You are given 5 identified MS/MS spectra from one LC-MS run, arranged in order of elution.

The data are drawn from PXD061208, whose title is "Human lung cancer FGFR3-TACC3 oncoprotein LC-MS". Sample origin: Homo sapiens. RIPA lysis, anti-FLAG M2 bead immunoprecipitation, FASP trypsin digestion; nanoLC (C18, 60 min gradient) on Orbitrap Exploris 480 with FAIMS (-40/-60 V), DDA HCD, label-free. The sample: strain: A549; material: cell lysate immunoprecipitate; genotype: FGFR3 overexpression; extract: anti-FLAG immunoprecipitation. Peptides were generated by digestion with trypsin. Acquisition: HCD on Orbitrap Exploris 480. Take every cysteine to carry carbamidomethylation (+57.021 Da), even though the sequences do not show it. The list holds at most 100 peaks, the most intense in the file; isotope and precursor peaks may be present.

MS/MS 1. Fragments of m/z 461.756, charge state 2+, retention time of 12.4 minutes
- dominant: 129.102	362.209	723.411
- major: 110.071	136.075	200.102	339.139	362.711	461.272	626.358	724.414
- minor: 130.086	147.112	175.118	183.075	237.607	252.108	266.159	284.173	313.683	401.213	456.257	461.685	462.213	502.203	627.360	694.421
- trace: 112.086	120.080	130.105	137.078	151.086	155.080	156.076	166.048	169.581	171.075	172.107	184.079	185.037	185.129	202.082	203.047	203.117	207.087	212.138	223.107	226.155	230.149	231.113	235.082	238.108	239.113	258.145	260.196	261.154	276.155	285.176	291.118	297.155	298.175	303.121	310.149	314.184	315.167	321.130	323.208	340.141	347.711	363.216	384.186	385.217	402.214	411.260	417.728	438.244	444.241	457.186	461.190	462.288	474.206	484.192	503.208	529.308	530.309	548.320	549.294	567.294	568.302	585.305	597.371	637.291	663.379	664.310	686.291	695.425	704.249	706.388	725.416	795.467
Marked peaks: [(175.118, "y1 +R"), (401.213, "y3 +PE"), (529.308, "y4 +K"), (626.358, "y5 +P"), (313.683, "y5++"), (723.411, "y6 +P"), (362.209, "y6++"), (200.102, "b2 +AQ"), (297.155, "b3 +P"), (384.186, "y3-NH3"), (706.388, "y6-NH3"), (417.728, "y7-NH3++"), (183.075, "b2-NH3"), (172.107, "a2"), (323.208, "internal PPK"), (112.086, "R-NH3 immonium"), (184.079, "b2-NH3 iso1"), (314.184, "y5++ iso1"), (362.711, "y6++ iso1"), (402.214, "y3 iso1"), (530.309, "y4 iso1"), (627.360, "y5 iso1"), (724.414, "y6 iso1"), (725.416, "y6 iso2")]
Peptide candidates:
* AQPPKPER - 95%
Elemental formula: C40H67N13O12; Bond coverage: 5 of 7; Species: Homo sapiens; Precursor neutral mass: 921.497 Da

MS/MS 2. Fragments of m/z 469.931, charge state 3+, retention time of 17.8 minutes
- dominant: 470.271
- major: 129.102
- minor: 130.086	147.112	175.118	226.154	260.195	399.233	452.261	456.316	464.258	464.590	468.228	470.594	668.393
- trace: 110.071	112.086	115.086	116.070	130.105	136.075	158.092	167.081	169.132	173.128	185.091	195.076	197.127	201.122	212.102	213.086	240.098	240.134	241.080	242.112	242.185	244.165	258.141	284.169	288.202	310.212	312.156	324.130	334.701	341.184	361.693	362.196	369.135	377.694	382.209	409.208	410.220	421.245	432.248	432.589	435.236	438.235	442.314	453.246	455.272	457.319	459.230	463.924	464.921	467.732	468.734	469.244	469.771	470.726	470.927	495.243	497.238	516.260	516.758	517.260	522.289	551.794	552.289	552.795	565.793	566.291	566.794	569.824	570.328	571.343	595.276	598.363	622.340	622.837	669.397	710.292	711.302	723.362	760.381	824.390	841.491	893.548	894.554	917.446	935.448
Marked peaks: [(147.112, "y1 +K"), (260.195, "y2 +L"), (456.316, "y4 +PV"), (571.343, "y5 +D"), (668.393, "y6 +P"), (334.701, "y6++"), (893.548, "y8 +PK"), (129.102, "y1-H2O"), (130.086, "y1-NH3"), (242.185, "y2-H2O"), (240.098, "b2-H2O"), (241.080, "b2-NH3"), (369.135, "b3-H2O"), (497.238, "b4-H2O"), (595.276, "b5-NH3"), (723.362, "b6-NH3"), (361.693, "b6-H2O++"), (410.220, "b7-H2O++"), (935.448, "b8-NH3"), (467.732, "b8-H2O++"), (468.228, "b8-NH3++"), (516.260, "b9-H2O++"), (565.793, "b10-H2O++"), (566.291, "b10-NH3++"), (622.340, "b11-H2O++"), (463.924, "prec-H2O+++"), (464.258, "prec-NH3+++"), (310.212, "internal PVL"), (312.156, "internal DPV"), (409.208, "internal PDPV"), (438.235, "internal PKPD"), (522.289, "internal PDPVL"), (130.105, "y1-H2O iso1"), (362.196, "b6-H2O++ iso1"), (457.319, "y4 iso1"), (464.590, "prec-NH3+++ iso1"), (464.921, "prec-NH3+++ iso2"), (468.734, "b8-NH3++ iso1"), (516.758, "b9-H2O++ iso1"), (517.260, "b9-H2O++ iso2"), (566.794, "b10-NH3++ iso1"), (622.837, "b11-H2O++ iso1"), (669.397, "y6 iso1"), (894.554, "y8 iso1")]
Peptide candidates:
* QEEKPKPDPVLK - 99%
Elemental formula: C63H106N16O20; Bond coverage: 6 of 11; Species: Homo sapiens; Precursor neutral mass: 1406.771 Da

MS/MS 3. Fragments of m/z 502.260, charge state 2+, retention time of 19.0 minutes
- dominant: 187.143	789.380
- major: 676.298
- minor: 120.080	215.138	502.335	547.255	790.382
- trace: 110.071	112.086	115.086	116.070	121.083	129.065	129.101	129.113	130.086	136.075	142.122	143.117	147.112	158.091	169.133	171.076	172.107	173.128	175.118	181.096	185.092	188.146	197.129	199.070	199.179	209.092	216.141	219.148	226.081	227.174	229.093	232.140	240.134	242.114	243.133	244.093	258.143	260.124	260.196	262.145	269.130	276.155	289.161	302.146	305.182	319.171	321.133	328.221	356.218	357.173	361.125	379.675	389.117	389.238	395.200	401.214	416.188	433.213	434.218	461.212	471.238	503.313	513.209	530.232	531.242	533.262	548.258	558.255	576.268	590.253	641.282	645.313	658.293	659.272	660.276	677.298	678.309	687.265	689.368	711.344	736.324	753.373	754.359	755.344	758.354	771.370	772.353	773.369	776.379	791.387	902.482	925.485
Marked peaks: [(175.118, "y1 +R"), (232.140, "y2 +G"), (319.171, "y3 +S"), (433.213, "y4 +N"), (547.255, "y5 +N"), (676.298, "y6 +E"), (789.380, "y7 +L"), (215.138, "b2 +TI"), (328.221, "b3 +L"), (158.091, "y1-NH3"), (302.146, "y3-NH3"), (416.188, "y4-NH3"), (530.232, "y5-NH3"), (658.293, "y6-H2O"), (659.272, "y6-NH3"), (771.370, "y7-H2O"), (772.353, "y7-NH3"), (197.129, "b2-H2O"), (187.143, "a2"), (199.179, "internal IL-CO"), (226.081, "internal EN-H2O"), (227.174, "internal IL"), (229.093, "internal NN"), (243.133, "internal LE"), (244.093, "internal EN"), (356.218, "internal ILE"), (357.173, "internal LEN"), (112.086, "R-NH3 immonium"), (129.113, "R immonium"), (188.146, "a2 iso1"), (216.141, "b2 iso1"), (434.218, "y4 iso1"), (548.258, "y5 iso1"), (660.276, "y6-NH3 iso1"), (677.298, "y6 iso1"), (790.382, "y7 iso1"), (791.387, "y7 iso2")]
Peptide candidates:
* TILENNSGR - 99%
Elemental formula: C40H70N14O16; Bond coverage: 7 of 8; Species: Homo sapiens; Precursor neutral mass: 1002.505 Da

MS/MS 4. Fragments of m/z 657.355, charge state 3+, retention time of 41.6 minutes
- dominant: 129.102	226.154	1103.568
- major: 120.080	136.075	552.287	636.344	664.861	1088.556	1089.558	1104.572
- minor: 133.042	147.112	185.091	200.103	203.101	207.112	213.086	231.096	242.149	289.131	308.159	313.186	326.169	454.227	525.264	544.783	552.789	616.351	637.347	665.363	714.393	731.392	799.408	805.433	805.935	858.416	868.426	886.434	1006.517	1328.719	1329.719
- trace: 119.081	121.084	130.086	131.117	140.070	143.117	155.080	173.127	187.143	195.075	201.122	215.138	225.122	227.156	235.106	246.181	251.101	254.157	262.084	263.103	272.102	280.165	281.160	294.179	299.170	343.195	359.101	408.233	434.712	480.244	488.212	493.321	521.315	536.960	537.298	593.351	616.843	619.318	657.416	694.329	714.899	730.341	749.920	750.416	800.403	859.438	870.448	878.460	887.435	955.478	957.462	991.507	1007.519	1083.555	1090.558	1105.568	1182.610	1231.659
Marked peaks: [(147.112, "y1 +K"), (246.181, "y2 +V"), (731.392, "y6"), (878.460, "y7 +F"), (1006.517, "y9 +GA"), (1103.568, "y10 +P"), (552.287, "y10++"), (1231.659, "y11 +K"), (1328.719, "y12 +P"), (664.861, "y12++"), (714.393, "y13++ +V"), (749.920, "y14++ +A"), (231.096, "b2 +ET"), (129.102, "y1-H2O"), (130.086, "y1-NH3"), (805.433, "y15-NH3++"), (213.086, "b2-H2O"), (326.169, "b3-H2O"), (454.227, "b4-H2O"), (525.264, "b5-H2O"), (203.101, "a2"), (299.170, "internal QAV"), (313.186, "internal LQA"), (343.195, "internal TLQ"), (488.212, "internal PGAFD"), (120.080, "F immonium"), (121.084, "F immonium iso1"), (552.789, "y10++ iso1"), (665.363, "y12++ iso1"), (714.899, "y13++ iso1"), (750.416, "y14++ iso1"), (805.935, "y15-NH3++ iso1"), (1007.519, "y9 iso1"), (1104.572, "y10 iso1"), (1105.568, "y10 iso2"), (1329.719, "y12 iso1")]
Peptide candidates:
* ETLQAVPKPGAFDLEQVK - 99%
Elemental formula: C89H144N22O28; Bond coverage: 11 of 17; Species: Homo sapiens; Precursor neutral mass: 1969.043 Da
Probably mixed in: RPPGLDYSFDTCKPPEEQLTFK, 4+, precursor 657.07. Ions: y2 294.179, b4 408.233, b5 521.315, b6 636.344, b7 799.408, b8 886.434, y8 991.507, y9 1088.556

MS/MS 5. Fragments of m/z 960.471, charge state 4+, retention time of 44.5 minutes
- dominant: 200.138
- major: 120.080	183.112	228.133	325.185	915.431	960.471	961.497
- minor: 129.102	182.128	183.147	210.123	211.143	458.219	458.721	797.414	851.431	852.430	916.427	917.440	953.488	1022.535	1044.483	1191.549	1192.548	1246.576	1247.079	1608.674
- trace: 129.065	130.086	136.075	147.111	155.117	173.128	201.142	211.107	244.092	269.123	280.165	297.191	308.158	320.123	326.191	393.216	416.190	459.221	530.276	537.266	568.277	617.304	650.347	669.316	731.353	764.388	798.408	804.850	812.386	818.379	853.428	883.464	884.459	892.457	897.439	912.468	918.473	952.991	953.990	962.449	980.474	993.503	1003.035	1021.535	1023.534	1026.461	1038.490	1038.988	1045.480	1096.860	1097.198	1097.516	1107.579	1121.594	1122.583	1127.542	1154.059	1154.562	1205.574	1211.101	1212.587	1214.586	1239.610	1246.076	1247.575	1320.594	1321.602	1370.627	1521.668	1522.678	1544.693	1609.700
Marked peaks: [(147.111, "y1 +K"), (393.216, "y3 +M(+15.99)V"), (530.276, "y4 +H"), (617.304, "y5 +S"), (731.353, "y6 +N"), (818.379, "y7 +S"), (915.431, "y8 +P"), (458.219, "y8++"), (1044.483, "y9 +E"), (1191.549, "y10 +F"), (1320.594, "y11 +E"), (1521.668, "y13 +SN"), (1608.674, "y14 +S"), (804.850, "y14++"), (1038.490, "y19++"), (1246.076, "y23++"), (228.133, "b2 +QV"), (325.185, "b3 +P"), (764.388, "b7"), (129.102, "y1-H2O"), (130.086, "y1-NH3"), (851.431, "y8-CH4SO"), (897.439, "y8-H2O"), (980.474, "y9-CH4SO"), (1026.461, "y9-H2O"), (1127.542, "y10-CH4SO"), (1370.627, "y12-CH4SO"), (1544.693, "y14-CH4SO"), (210.123, "b2-H2O"), (211.107, "b2-NH3"), (308.158, "b3-NH3"), (1022.535, "b19-NH3++"), (1107.579, "b21-NH3++"), (200.138, "a2"), (297.191, "a3"), (960.471, "prec++++"), (183.147, "internal PL-CO"), (211.143, "internal PL"), (244.092, "internal NE"), (269.123, "internal PGN"), (416.190, "internal PGNF"), (537.266, "internal PLNPD"), (650.347, "internal PLNPDL"), (669.316, "internal PDLNQT"), (120.080, "F immonium"), (201.142, "a2 iso1"), (326.191, "b3 iso1"), (458.721, "y8++ iso1"), (459.221, "y8++ iso2"), (852.430, "y8-CH4SO iso1"), (853.428, "y8-CH4SO iso2"), (916.427, "y8 iso1"), (1038.988, "y19++ iso1"), (1045.480, "y9 iso1"), (1192.548, "y10 iso1"), (1246.576, "y23++ iso1"), (1247.079, "y23++ iso2"), (1247.575, "y23++ iso3"), (1321.602, "y11 iso1"), (1522.678, "y13 iso1")]
Peptide candidates:
* QVPLNPDLNQTKPGNFPSLAVSSNEFEPSNSHM(+15.99)VK - 99%
Elemental formula: C167H260N46O56S; Bond coverage: 17 of 34; Species: Homo sapiens; Precursor neutral mass: 3837.855 Da